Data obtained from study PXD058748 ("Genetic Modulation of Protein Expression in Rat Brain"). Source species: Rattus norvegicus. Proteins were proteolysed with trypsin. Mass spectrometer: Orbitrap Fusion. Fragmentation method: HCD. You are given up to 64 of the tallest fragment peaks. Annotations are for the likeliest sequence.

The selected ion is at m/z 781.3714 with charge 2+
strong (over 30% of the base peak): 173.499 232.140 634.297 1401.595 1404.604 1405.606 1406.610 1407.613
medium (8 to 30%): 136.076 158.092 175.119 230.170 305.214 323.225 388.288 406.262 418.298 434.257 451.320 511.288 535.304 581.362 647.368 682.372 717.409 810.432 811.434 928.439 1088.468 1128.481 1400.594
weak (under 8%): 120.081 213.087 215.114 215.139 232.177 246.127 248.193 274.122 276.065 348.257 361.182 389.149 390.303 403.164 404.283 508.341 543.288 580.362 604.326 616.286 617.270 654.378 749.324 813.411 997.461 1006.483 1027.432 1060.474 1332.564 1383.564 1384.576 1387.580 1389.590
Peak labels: 634.297 -> y5+; 232.140 -> y2+; 305.214 -> whole tag; 928.439 -> b5+; 175.119 -> y1+; 434.257 -> b1+; 1128.481 -> y9+; 682.372 -> b3+; 1088.468 -> b6+; 406.262 -> a1+; 158.092 -> y1-NH3+; 535.304 -> b2+; 403.164 -> C(cam)LE internal; 617.270 -> y5-NH3+; 813.411 -> b4+; 616.286 -> y5-H2O+; 749.324 -> y6+; 654.378 -> a3+; 215.114 -> y2-NH3+; 361.182 -> y3+; 1027.432 -> y8+; 120.081 -> immonium F; 389.149 -> DC(cam)L internal; 1060.474 -> a6+
Top hit: (tmtpro)-ETFMDC(cam)LEGR (prob. 99%)
PTMs: a TMTpro tag on the N-terminus and carbamidomethylation on C6
Elemental formula: C59[13C]7H105N15[15N]2O22S2
Precursor mass error: +2.9 ppm
Share of listed intensity explained: 42%
Cleavages seen: 9 of 9
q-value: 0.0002
Residues the ladder does not order: none